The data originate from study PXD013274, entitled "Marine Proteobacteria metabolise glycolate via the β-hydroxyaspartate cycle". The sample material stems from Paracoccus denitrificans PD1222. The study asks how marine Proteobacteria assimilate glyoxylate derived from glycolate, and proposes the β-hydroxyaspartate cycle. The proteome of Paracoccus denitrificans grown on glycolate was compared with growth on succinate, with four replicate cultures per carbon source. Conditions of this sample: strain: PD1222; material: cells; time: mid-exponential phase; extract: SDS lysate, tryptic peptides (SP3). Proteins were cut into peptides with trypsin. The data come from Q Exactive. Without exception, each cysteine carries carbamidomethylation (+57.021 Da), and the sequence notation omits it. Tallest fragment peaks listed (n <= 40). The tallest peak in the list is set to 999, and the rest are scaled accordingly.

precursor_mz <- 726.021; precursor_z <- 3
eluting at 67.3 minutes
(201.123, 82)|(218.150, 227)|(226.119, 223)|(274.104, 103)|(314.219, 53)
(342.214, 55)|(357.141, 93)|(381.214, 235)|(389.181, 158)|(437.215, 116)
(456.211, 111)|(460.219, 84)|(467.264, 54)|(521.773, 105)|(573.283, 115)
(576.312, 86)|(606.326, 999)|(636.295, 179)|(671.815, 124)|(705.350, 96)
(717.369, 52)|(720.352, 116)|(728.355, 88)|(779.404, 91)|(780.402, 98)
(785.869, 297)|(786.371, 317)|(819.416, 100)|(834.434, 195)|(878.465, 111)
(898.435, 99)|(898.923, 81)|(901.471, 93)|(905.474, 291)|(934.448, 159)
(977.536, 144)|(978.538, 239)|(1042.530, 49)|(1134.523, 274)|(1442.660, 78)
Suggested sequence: KGGVCAFVDAEHALDPQYAK
ID confidence: very high
Alternatives: n/a
Bond coverage: 12 of 19
Taxon: Paracoccus denitrificans
Measured neutral mass: 2175.041 Da
Peak assignments: {"y2+": 218.150, "y3+": 381.214, "y5+": 606.326, "y7+": 834.434, "y8+": 905.474, "y9+": 1042.530, "y9++": 521.773, "b4+": 342.214, "b6+": 573.283, "b7+": 720.352, "b8+": 819.416, "b9+": 934.448, "b11+": 1134.523, "b12++": 636.295, "b13++": 671.815, "b14++": 728.355, "b15++": 785.869, "b17++": 898.435, "y2-NH3+": 201.123, "b3-NH3+": 226.119, "a4+": 314.219, "PQY internal": 389.181, "HALD internal": 437.215, "PQYA internal": 460.219, "b15++ isotope": 786.371}